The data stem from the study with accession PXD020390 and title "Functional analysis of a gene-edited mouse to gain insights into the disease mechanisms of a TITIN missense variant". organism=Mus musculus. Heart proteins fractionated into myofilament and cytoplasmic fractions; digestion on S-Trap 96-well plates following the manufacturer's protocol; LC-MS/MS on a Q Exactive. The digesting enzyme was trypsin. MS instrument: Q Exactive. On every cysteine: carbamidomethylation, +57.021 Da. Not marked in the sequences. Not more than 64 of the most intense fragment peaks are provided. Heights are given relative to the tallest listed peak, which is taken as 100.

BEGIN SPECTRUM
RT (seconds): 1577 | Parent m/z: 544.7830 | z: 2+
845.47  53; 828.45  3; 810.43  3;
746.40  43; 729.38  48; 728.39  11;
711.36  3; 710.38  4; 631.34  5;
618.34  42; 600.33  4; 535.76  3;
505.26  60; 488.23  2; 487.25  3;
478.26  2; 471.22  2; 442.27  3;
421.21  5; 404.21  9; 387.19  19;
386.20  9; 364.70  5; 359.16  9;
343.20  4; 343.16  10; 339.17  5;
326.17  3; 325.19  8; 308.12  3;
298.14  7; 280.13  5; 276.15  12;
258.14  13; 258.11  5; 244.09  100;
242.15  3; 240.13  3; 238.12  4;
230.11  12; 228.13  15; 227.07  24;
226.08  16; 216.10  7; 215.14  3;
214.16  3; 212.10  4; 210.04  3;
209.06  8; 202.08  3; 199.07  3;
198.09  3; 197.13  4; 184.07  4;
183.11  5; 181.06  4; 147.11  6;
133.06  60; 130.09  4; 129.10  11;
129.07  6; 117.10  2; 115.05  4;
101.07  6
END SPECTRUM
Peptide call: DQVQITQEK
Reliability: 99%
Modifications: none
Chemical formula: C45H77N13O18
Precursor mass error: +0.5 ppm
Explained intensity: 78%
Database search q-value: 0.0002
Organism: Mus musculus
Measured neutral mass: 1087.551 Da
Residues whose order the peaks leave open: D1-Q2
Peak assignments: Q immonium 101.07; y1-18 129.10; y1-17 130.09; y1 147.11; internal-IT-18 197.13; internal-TQ-18 212.10; internal-QI-28 214.16; internal-IT 215.14; a2 216.10; b2-18 226.08; b2-17 227.07; internal-QV 228.13; internal-TQ 230.11; internal-QI 242.15; b2 244.09; internal-QE 258.11; y2-18 258.14; y2 276.15; internal-QIT-18 325.19; b3 343.16; internal-QIT 343.20; internal-TQE 359.16; y6-18(2+) 364.70; y3-18 386.20; y3-17 387.19; y3 404.21; internal-VQIT 442.27; b4 471.22; y8-18(2+) 478.26; y4-18 487.25; y4-17 488.23; y4 505.26; y5 618.34; y6-18 728.39; y6-17 729.38; y6 746.40; y7-17 828.45; y7 845.47